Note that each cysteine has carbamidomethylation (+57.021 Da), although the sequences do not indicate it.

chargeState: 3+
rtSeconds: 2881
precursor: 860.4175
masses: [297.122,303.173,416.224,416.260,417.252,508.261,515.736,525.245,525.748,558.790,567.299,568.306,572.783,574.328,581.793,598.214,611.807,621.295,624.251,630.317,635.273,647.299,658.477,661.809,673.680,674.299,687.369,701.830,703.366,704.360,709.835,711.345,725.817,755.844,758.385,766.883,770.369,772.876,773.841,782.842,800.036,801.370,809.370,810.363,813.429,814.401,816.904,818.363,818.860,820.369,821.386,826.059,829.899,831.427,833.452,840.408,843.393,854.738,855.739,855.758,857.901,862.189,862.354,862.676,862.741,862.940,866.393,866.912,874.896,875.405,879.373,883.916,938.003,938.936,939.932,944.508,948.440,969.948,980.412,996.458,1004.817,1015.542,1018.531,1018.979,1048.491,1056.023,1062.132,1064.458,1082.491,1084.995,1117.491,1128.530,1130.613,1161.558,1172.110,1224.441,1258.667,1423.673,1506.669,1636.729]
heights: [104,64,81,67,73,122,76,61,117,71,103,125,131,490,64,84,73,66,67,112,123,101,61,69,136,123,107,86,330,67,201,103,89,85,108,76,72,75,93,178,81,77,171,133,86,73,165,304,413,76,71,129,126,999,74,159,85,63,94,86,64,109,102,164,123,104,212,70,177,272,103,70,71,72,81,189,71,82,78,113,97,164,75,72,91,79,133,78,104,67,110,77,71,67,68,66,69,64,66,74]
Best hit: FLRPDGTCTLCENALQEGTLQR (confidence 99%)
Chemical formula: C107H175N33O37S2
Mass error: +1.5 ppm
Share of listed intensity explained: 47%
Backbone bonds with an ion: 12 of 21
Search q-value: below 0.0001
Protein's organism: Homo sapiens
Precursor neutral mass: 2578.231 Da
Labelled peaks: 303.173 (y2) | 416.224 (y7++) | 416.260 (y3) | 417.252 (b3) | 515.736 (b9-H2O++) | 572.783 (b10-NH3++) | 574.328 (y5) | 621.295 (y11-NH3++) | 703.366 (y6) | 709.835 (y12++) | 725.817 (b12++) | 770.369 (b7-NH3) | 773.841 (b13-H2O++) | 782.842 (b13++) | 809.370 (b14-H2O++) | 813.429 (y7-H2O) | 814.401 (y7-NH3) | 816.904 (y14++) | 818.363 (b14++) | 818.860 (b14++ isotope) | 831.427 (y7) | 854.738 (p-NH3+++) | 866.393 (b15-NH3++) | 874.896 (b15++) | 875.405 (b15++ isotope) | 938.936 (b16++) | 944.508 (y8) | 1015.542 (y9) | 1048.491 (b9) | 1082.491 (b19++) | 1161.558 (b10)

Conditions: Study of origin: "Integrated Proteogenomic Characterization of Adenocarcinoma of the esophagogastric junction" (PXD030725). The sample is from Homo sapiens. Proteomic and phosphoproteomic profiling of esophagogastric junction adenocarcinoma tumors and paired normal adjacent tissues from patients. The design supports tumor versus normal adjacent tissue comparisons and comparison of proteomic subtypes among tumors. Recorded for this sample: material: esophagogastric junction tissue. The digestion used trypsin. Acquired on autoflex.